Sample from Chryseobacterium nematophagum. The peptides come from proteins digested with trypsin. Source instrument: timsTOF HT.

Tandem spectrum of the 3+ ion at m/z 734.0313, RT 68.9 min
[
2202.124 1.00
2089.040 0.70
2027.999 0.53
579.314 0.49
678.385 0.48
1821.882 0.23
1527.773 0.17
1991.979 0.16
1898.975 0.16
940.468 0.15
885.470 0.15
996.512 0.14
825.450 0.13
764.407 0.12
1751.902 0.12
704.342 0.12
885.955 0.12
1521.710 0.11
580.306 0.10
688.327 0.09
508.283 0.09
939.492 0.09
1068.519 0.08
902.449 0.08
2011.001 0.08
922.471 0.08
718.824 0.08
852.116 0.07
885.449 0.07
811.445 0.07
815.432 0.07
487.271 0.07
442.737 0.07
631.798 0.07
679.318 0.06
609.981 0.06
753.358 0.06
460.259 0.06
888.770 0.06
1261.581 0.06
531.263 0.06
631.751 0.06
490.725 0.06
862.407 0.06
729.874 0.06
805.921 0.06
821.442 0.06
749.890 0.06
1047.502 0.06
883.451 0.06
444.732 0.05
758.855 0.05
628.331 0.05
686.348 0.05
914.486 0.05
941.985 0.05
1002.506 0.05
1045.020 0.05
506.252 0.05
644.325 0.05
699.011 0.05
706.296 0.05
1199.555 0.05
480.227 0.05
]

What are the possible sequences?
* ATEEQ[+0.9840]LKTVMENFVAFVDK 0.90

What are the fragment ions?
y(17) = 2027.999, y(5) = 579.314, y(6) = 678.385, b(16)-H2O = 1821.882, y(13) = 1527.773, y(16) = 1898.975, y(15)^2+ = 885.470, y(7) = 825.450, y(13)^2+ = 764.407, y(15)-H2O = 1751.902, b(12)^2+ = 688.327, y(4) = 508.283, y(8) = 939.492, y(9) = 1068.519, b(8) = 902.449, y(17)-NH3 = 2011.001, y(8)-NH3 = 922.471, b(12)-H2O^2+ = 679.318, b(13)-NH3^2+ = 753.358, int KTVM = 460.259, b(11) = 1261.581, y(10) = 1199.555

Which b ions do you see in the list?
b8, b11 and b12.

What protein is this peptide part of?
Albumin (ALB, P02769, Bos taurus), residues 562 to 580.

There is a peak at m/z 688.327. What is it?
m/z 688.327 is assigned as b(12)^2+, that is, the first 12 residues (ATEEQLKTVMEN), charge 2+.